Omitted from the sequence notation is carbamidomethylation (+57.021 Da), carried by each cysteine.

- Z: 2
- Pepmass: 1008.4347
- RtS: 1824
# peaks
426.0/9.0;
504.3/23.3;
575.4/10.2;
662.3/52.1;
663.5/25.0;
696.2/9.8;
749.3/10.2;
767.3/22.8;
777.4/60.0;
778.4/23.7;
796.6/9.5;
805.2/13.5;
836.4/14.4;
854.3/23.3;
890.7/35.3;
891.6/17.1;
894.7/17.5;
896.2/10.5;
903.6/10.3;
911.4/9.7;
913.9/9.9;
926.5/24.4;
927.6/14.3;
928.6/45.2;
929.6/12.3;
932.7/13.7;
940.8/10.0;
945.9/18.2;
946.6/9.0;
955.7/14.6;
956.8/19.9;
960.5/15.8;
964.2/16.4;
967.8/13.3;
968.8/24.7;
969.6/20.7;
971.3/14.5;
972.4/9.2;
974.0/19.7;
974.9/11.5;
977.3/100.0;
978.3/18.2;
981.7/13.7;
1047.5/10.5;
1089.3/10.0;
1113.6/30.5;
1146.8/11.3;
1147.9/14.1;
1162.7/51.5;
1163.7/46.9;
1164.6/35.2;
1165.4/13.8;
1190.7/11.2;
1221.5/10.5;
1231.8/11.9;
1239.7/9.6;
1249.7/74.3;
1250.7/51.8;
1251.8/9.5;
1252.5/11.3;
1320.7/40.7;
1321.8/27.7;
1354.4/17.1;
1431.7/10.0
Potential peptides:
1. YEDCQASGNTLDSALESR - very strong
Elemental formula: C80H126N24O35S; Monoisotopic mass: 2014.8538 Da; Intensity explained: 50%; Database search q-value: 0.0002; Protein's organism: Homo sapiens; Order not fixed by the main ion series: Y1-D3, C4-Q5, N9-T10, L15-R18
Labelled peaks:
504.3 y4
575.4 y5
662.3 y6
777.4 y7
890.7 y8
1162.7 y11
1249.7 y12
1320.7 y13
805.2 y15^2
696.2 b5
767.3 b6
854.3 b7
911.4 b8
1239.7 b11
1354.4 b12
1431.7 y14-17
749.3 b6-18
836.4 b7-18
1221.5 b11-18
663.5 y6 M+1
778.4 y7 M+1
891.6 y8 M+1
1163.7 y11 M+1
1250.7 y12 M+1
1321.8 y13 M+1

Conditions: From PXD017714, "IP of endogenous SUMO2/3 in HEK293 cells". The biological material was derived from Homo sapiens. Conditions of this sample: strain: HEK293 Flp-In T-REx; material: cells; genotype: tetracycline-inducible BirA*-glucocorticoid receptor (wild type GR); treatment: vehicle (ethanol); time: 2 h; temperature: 37 °C (no heat shock); extract: SUMO2/3 immunoprecipitation. The peptides come from proteins digested with trypsin. Instrument: LTQ Orbitrap Elite, CID. Fragment masses are of low resolution, good to about 0.5 m/z.